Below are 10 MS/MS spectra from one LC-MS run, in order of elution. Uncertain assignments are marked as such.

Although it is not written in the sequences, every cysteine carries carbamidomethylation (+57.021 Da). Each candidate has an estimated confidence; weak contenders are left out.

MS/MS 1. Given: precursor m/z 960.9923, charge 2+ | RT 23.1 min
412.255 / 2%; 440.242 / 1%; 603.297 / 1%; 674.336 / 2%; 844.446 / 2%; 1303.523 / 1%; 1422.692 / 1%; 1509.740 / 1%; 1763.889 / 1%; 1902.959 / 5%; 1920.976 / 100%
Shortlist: {"GVIAASAGNHAQGLAYHGAR": "90%"}
Ions assigned: b5 (412.255); y4 (440.242); y5 (603.297); y6 (674.336); y8 (844.446); y14 (1422.692); y15 (1509.740); precursor (1920.976)

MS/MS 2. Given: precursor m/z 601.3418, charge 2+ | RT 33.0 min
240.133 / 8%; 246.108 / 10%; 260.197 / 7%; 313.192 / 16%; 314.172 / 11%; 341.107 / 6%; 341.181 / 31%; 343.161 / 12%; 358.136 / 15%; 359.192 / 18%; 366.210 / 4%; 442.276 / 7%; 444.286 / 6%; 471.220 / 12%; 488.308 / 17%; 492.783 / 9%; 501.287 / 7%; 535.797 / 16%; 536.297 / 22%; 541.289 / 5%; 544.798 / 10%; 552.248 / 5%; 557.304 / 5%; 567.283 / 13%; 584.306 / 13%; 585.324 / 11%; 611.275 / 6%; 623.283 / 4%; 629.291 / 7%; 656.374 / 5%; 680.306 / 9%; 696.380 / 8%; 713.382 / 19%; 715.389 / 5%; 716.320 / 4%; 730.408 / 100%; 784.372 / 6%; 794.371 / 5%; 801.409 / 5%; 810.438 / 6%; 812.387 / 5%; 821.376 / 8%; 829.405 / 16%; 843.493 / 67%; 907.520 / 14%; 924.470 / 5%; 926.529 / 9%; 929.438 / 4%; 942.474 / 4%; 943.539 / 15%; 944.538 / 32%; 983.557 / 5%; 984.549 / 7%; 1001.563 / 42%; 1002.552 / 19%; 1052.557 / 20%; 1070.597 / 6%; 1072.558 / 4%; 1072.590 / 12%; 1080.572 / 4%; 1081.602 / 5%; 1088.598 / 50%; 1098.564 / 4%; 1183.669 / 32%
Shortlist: {"LSGTIQNDILK": "99%"}
Ions assigned: b3-H2O (240.133); internal SGT (246.108); y2 (260.197); b4-H2O (341.181); internal NDI (343.161); internal QND (358.136); b4 (359.192); internal IQND (471.220); y4 (488.308); y9++ (501.287); y10-H2O++ (535.797); y10++ (544.798); y5-NH3 (585.324); y6-NH3 (713.382); y6 (730.408); a8 (801.409); b8-NH3 (812.387); b8 (829.405); y7 (843.493); b9-H2O (924.470); y8-H2O (926.529); y8 (944.538); y9-H2O (983.557); y9 (1001.563); y10 (1088.598)

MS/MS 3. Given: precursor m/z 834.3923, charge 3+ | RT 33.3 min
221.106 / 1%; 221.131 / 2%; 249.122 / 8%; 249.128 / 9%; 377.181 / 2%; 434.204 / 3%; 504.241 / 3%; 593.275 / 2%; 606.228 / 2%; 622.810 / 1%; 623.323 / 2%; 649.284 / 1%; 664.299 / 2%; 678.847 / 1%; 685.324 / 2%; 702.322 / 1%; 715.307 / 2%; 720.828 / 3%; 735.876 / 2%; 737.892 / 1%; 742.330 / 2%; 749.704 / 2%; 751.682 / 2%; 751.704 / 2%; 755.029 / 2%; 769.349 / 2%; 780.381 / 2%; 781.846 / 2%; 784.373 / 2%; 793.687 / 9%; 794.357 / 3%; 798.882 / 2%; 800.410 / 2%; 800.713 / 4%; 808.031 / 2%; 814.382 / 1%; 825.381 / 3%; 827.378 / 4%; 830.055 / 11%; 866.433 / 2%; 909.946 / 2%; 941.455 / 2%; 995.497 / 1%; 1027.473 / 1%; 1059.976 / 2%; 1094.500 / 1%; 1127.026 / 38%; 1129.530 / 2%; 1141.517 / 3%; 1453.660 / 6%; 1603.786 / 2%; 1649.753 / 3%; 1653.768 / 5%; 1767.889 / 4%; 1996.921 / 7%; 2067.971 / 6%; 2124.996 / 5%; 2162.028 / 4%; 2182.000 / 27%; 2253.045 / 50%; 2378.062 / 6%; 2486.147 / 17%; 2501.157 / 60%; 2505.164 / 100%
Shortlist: {"TFAGGADDYMTKPFHKDEMIAR": "90%"}
Ions assigned: a2 (221.131); b2 (249.122); b4 (377.181); b5 (434.204); y20+++ (751.682); y21+++ (800.713); y15++ (941.455); y20++ (1127.026); y9-NH3 (1129.530); y13 (1603.786); y16 (1996.921); y17 (2067.971); y18 (2124.996); y19 (2182.000); y20 (2253.045); precursor (2501.157)

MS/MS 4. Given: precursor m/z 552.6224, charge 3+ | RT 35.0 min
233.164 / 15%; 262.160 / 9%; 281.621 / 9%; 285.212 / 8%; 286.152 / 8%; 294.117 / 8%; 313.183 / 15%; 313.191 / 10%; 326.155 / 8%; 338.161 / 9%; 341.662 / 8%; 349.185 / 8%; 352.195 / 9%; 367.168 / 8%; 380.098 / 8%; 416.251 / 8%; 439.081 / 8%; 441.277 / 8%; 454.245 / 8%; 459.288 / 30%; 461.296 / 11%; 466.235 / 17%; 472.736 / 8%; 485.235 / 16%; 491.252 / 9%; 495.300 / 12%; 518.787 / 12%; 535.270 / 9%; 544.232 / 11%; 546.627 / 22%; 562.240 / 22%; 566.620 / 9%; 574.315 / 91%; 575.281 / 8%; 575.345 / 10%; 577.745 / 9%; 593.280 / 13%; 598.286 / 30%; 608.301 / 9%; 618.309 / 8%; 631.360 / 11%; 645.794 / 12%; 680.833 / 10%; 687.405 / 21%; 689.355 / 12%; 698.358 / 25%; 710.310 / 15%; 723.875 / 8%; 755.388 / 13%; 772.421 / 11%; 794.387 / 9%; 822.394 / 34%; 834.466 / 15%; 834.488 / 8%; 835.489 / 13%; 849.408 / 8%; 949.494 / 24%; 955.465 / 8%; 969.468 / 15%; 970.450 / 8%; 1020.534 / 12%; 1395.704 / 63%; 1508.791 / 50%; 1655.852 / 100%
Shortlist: {"FLHTHADFIDQALK": "99%"}
Ions assigned: a2 (233.164); y4 (459.288); b8++ (485.235); precursor-H2O+++ (546.627); y5 (574.315); b5-H2O (618.309); y6 (687.405); b6-H2O (689.355); y12++ (698.358); b13++ (755.388); b7 (822.394); y7 (834.466); y8 (949.494); b8 (969.468); y9 (1020.534); y12 (1395.704); y13 (1508.791); precursor (1655.852)

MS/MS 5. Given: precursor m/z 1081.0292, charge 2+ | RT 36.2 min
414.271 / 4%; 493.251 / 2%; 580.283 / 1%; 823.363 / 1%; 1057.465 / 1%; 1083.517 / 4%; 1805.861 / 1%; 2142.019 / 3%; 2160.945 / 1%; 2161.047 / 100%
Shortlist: {"VGAQHSQDYAAWYGNVPGLK": "90%"}
Ions assigned: y4 (414.271); b5 (493.251); b6 (580.283); b8 (823.363); b10 (1057.465); y16 (1805.861); precursor (2161.047)

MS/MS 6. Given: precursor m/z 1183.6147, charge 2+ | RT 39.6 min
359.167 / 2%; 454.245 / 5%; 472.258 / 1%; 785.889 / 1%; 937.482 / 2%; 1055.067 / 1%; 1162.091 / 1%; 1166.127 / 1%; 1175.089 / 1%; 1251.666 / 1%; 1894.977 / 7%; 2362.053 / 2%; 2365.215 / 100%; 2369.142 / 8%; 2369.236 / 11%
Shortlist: {"AWTIPVGATGPQAAGVIHTDFEK": "60%"}
Ions assigned: b3 (359.167); b4-H2O (454.245); b4 (472.258); y15++ (785.889); y21++ (1055.067); precursor-NH3++ (1175.089); y19 (1894.977)

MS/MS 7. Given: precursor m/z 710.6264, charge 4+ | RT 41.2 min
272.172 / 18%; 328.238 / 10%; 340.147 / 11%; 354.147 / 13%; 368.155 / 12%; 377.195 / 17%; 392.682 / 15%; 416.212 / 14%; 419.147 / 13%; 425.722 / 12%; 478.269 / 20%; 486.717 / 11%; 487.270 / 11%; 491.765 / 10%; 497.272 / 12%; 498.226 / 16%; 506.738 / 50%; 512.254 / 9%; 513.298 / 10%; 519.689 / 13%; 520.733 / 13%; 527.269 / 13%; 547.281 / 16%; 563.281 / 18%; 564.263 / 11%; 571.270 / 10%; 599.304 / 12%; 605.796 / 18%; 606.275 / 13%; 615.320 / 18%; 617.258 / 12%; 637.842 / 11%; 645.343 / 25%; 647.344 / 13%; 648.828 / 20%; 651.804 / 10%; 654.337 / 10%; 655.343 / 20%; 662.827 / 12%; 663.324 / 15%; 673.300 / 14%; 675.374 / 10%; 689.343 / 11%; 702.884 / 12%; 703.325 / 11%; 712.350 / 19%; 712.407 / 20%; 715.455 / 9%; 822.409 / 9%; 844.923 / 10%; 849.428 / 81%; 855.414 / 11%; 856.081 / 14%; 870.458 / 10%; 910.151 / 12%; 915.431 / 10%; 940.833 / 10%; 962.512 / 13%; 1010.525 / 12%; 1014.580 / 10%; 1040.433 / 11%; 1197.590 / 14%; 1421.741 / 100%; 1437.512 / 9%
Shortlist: {"LPEATRNDLDAIGALPVMLPHGASAGPR": "90%"}
Ions assigned: y2 (272.172); y9-H2O++ (416.212); y5 (487.270); y11++ (547.281); b10++ (563.281); y7 (615.320); y13++ (645.343); b12++ (655.343); y9 (849.428); y10 (962.512); b9 (1010.525)

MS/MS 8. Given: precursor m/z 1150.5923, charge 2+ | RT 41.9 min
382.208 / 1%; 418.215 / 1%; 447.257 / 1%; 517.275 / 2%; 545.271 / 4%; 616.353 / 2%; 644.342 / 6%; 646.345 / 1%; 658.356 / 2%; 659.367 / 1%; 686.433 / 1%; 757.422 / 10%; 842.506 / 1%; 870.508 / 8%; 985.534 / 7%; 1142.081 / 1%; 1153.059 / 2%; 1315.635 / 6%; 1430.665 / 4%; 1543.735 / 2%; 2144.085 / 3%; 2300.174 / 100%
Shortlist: {"VGPGAYVLIDPSAETLNGEELR": "90%"}
Ions assigned: b5 (382.208); internal AYVL (447.257); a6 (517.275); b6 (545.271); b7 (644.342); b8 (757.422); b9 (870.508); b10 (985.534); precursor-NH3++ (1142.081); y12 (1315.635); y13 (1430.665); y20 (2144.085); precursor (2300.174)

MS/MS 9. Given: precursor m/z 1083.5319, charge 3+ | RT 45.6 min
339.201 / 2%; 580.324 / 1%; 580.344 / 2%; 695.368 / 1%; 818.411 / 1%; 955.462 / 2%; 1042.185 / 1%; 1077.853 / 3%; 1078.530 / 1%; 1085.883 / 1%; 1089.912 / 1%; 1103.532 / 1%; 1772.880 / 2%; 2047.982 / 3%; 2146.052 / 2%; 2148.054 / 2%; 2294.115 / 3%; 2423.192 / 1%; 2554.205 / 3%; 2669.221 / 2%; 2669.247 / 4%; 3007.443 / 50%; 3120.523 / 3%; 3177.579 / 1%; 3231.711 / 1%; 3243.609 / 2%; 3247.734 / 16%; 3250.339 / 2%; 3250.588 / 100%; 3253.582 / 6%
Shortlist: {"AGLPLQDMEFVQFHPTGIYGAGCLITEGAR": "90%"}
Ions assigned: b4 (339.201); b6 (580.344); b7 (695.368); y16++ (818.411); b9 (955.462); precursor-NH3+++ (1077.853); y17 (1772.880); y19 (2047.982); y21 (2294.115); y22 (2423.192); y23 (2554.205); y24 (2669.247); y27 (3007.443); y28 (3120.523); y29 (3177.579)

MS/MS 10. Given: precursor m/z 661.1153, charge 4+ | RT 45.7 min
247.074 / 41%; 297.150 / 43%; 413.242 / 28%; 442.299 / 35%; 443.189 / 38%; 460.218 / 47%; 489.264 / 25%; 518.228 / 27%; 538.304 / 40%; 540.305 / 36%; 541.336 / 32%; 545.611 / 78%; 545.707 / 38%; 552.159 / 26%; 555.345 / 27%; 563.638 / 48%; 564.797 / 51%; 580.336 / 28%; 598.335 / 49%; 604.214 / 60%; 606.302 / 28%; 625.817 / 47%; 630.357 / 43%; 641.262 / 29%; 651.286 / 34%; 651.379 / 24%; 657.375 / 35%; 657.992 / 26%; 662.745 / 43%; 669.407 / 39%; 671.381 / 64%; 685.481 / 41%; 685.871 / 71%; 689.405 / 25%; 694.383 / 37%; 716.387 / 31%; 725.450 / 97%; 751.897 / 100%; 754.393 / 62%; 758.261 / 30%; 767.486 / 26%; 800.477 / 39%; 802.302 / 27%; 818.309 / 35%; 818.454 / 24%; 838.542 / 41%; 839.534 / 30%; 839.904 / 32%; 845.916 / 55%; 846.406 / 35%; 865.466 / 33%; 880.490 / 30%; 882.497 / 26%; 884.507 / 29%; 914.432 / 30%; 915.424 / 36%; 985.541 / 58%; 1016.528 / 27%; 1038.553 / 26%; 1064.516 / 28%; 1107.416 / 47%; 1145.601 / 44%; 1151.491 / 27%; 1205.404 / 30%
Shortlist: {"ALKDIIAILGMDELSEEDKLVVAR": "90%"}
Ions assigned: internal DIIA (413.242); b5 (541.336); y10-NH3++ (564.797); y6 (685.481); y12-NH3++ (685.871); y12++ (694.383); b7 (725.450); y13++ (751.897); b8 (838.542); y15++ (845.916); y10 (1145.601)

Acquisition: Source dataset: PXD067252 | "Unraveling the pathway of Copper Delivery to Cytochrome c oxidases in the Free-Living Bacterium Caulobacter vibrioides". The specimen is from Caulobacter vibrioides NA1000. Conditions of this sample: strain: NA1000; material: whole cells. Enzyme: trypsin. Note that the instrument was timsTOF Pro.